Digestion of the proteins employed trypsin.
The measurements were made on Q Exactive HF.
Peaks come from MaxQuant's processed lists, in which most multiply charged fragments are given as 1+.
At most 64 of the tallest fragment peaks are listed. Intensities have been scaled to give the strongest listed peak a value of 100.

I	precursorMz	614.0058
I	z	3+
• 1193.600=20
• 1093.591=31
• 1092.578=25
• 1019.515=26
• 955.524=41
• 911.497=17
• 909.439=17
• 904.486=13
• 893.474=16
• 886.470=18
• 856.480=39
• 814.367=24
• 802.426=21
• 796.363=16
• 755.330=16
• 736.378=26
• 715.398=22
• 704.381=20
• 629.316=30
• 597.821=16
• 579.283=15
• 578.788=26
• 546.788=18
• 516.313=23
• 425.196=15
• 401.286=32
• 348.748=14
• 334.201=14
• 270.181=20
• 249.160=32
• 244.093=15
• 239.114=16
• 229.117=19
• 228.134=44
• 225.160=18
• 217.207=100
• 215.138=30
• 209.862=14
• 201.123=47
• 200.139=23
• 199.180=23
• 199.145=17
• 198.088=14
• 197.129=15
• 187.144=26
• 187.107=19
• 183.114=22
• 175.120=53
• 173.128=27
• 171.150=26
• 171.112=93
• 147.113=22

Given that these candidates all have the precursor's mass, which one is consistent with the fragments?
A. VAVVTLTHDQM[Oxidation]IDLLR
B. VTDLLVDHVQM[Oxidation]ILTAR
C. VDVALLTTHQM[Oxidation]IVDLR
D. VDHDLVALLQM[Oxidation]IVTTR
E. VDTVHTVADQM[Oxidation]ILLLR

Selected: A, VAVVTLTHDQM[Oxidation]IDLLR.

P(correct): 0.99
Fragment matches:
171.112	b2
175.120	y1
955.524	y8-CH4SO
401.286	y3
629.316	y10++
578.788	y9++
1019.515	y8
736.378	y12++
1092.578	y9-CH4SO
516.313	y4
1193.600	b11-H2O
270.181	b3
704.381	y12-CH4SO++
886.470	y7-H2O
904.486	y7